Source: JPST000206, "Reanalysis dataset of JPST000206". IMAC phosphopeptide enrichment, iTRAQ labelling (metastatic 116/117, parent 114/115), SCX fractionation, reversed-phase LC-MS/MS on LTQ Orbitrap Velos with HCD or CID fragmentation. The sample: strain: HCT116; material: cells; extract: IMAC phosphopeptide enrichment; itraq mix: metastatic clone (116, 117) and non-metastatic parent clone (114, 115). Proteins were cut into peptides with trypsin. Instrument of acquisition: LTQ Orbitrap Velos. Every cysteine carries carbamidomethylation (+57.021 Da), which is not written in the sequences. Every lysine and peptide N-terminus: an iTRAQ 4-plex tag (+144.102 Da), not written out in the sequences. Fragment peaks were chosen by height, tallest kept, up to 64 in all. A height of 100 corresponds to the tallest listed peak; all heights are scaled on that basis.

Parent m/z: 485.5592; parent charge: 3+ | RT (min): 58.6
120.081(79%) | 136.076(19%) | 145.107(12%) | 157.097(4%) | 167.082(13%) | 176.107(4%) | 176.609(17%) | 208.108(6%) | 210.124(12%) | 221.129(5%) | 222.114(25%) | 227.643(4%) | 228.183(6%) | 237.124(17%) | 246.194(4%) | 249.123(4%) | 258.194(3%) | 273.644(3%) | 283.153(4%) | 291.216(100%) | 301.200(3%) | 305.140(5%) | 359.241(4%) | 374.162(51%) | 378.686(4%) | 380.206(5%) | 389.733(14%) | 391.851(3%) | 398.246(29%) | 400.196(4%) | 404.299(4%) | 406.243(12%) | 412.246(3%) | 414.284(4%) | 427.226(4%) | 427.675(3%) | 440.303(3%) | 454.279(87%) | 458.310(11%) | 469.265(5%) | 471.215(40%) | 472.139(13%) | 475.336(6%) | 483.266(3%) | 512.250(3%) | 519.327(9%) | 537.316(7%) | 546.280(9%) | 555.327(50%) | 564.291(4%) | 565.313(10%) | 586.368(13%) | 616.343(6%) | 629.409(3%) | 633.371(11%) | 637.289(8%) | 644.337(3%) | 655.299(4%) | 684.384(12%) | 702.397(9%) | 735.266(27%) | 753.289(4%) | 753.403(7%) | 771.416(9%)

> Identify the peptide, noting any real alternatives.
CS[+79.9663]PPSFTYK
Match confidence: 99%

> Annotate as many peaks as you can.
y1 291.216; y2 454.279; y2++ 227.643; y3 555.327; y4 702.397; b1 305.140; b2 472.139; y3-H2O 537.316; y4-H2O 684.384; y5-H2O 771.416; y7-H2O++ 483.266; b2-H3PO4 374.162; b3-H3PO4 471.215; b5-H3PO4 655.299; b5-H2O 735.266; FT-CO internal 221.129; FT internal 249.123; immonium F 120.081; immonium Y 136.076

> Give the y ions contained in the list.
y1, y2, y3 and y4.

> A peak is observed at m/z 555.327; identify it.
The ion observed at m/z 555.327 is y3. It represents the last 3 residues (TYK), charge 1+.

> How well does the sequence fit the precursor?
theoretical_mz=485.5592; error=+0.1 ppm.